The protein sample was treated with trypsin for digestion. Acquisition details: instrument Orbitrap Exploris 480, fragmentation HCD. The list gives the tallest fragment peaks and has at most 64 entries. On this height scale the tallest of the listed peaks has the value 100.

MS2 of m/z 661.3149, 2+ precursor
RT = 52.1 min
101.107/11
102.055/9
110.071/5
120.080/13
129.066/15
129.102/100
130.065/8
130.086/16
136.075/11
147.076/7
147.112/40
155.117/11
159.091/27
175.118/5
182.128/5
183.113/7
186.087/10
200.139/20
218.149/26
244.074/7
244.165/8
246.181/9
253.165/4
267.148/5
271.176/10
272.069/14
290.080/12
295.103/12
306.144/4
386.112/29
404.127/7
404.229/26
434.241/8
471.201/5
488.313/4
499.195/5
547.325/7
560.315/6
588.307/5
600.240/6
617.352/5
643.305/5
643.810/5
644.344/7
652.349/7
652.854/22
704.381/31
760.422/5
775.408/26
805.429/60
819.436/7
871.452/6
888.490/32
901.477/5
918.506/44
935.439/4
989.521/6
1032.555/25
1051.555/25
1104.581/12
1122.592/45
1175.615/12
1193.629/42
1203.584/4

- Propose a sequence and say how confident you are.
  {"EC(cam)NLTSEEIVK": "high, 99%"}

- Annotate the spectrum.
  101.107 [immonium K], 102.055 [a1], 129.102 [y1-18], 130.086 [y1-17], 147.112 [y1], 246.181 [y2], 272.069 [b2-18], 290.080 [b2], 386.112 [b3-18], 404.127 [b3], 499.195 [b4-18], 600.240 [b5-18], 617.352 [y5], 704.381 [y6], 805.429 [y7], 918.506 [y8], 1032.555 [y9]
Probable co-eluting peptide: KAAYLNTGVWAK, 2+, precursor 661.37. Ions: 200.139 [b2], 218.149 [y2], 271.176 [b3], 404.229 [y3], 434.241 [b4], 547.325 [b5], 560.315 [y5], 775.408 [y7], 819.436 [b8], 888.490 [y8], 1051.555 [y9], 1104.581 [b10], 1122.592 [y10], 1175.615 [b11], 1193.629 [y11]